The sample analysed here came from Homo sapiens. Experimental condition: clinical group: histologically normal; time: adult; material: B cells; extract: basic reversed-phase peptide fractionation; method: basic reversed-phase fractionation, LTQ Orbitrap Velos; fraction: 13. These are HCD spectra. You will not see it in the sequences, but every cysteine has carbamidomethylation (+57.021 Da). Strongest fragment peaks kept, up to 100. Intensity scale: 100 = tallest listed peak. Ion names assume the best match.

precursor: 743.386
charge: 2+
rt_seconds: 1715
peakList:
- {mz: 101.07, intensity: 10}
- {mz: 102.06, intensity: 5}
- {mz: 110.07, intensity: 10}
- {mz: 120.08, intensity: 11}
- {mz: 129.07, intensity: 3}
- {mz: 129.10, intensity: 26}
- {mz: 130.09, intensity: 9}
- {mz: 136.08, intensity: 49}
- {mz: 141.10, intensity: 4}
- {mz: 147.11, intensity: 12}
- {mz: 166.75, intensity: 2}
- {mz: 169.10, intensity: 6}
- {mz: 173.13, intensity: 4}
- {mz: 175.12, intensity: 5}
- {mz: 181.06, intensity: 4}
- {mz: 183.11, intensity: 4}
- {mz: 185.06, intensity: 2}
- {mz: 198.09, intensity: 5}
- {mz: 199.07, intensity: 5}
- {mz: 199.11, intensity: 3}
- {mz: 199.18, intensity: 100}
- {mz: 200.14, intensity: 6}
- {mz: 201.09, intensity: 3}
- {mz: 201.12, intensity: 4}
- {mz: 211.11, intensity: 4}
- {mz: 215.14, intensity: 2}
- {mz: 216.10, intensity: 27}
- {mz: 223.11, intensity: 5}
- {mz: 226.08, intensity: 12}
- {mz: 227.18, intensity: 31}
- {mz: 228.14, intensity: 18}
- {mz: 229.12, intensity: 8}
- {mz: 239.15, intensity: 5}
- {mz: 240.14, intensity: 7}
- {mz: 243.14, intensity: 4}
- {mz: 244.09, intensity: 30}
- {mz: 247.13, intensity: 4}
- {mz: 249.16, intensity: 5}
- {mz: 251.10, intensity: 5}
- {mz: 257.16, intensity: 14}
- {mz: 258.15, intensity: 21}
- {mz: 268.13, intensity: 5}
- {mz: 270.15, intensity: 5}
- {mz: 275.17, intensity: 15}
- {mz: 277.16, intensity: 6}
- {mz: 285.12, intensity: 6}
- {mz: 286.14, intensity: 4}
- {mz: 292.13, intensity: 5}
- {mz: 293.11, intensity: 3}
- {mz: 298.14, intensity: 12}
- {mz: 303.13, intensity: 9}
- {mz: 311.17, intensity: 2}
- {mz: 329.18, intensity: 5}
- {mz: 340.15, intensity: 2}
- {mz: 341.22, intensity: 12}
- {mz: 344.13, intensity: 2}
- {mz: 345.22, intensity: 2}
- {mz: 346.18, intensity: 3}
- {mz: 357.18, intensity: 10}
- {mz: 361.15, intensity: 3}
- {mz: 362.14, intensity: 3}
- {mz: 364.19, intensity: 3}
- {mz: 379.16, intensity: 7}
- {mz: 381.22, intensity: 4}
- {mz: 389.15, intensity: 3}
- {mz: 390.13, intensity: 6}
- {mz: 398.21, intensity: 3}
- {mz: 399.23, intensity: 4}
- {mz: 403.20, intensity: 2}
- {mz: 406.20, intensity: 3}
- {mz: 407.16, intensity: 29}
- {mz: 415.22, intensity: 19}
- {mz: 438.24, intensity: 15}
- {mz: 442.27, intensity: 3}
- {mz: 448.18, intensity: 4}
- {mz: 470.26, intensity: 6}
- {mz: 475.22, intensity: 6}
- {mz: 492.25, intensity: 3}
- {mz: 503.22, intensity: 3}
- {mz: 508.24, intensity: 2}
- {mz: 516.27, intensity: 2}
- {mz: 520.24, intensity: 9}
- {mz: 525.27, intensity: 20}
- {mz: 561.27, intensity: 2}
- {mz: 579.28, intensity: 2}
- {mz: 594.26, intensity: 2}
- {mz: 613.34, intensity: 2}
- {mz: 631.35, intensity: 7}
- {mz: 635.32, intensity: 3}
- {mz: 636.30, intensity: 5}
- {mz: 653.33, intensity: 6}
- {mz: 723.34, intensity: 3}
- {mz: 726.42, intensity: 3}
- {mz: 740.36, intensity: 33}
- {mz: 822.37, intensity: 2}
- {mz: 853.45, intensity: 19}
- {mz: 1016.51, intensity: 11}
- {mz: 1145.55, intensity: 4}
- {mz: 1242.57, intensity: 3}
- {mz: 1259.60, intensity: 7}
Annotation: [(101.07, "imm Q"), (102.06, "imm E"), (129.10, "y1-H2O"), (130.09, "y1-NH3"), (136.08, "imm Y"), (147.11, "y1"), (173.13, "internal LS-CO"), (183.11, "internal LS-H2O"), (198.09, "internal SQ-H2O"), (199.18, "a2"), (200.14, "internal IN-CO"), (201.12, "internal LS"), (216.10, "internal SQ"), (223.11, "internal SY-CO"), (226.08, "internal NE-H2O"), (227.18, "b2"), (228.14, "internal IN"), (244.09, "internal NE"), (249.16, "internal YL-CO"), (251.10, "internal SY"), (257.16, "y2-H2O"), (258.15, "y2-NH3"), (275.17, "y2"), (277.16, "internal YL"), (285.12, "internal SQS-H2O"), (292.13, "internal YQ"), (293.11, "internal EY"), (303.13, "internal SQS"), (311.17, "internal LSQ-H2O"), (329.18, "internal LSQ"), (341.22, "b3"), (346.18, "internal YLS-H2O"), (357.18, "internal INE"), (361.15, "internal QSY-H2O"), (364.19, "internal YLS"), (379.16, "internal QSY"), (389.15, "internal NEY-H2O"), (406.20, "internal EYL"), (407.16, "internal NEY"), (438.24, "y3"), (442.27, "a4"), (470.26, "b4"), (492.25, "internal YLSQ"), (508.24, "y4-NH3"), (520.24, "internal INEY"), (525.27, "y4"), (635.32, "y5-H2O"), (636.30, "y5-NH3"), (653.33, "y5"), (723.34, "y6-NH3"), (740.36, "y6"), (853.45, "y7"), (1016.51, "y8"), (1145.55, "y9"), (1242.57, "y10-NH3"), (1259.60, "y10")]
Match: IINEYLSQSYQK
Match confidence: 99%
Modified residues: none; Calculated mass: 1484.7511 Da; Protein: Ras GTPase-activating-like protein IQGAP1 (IQGAP1, P46940); Location: 1250-1261; Organism: Homo sapiens; Observed mass: 1484.757 Da; Residues the ladder does not order: none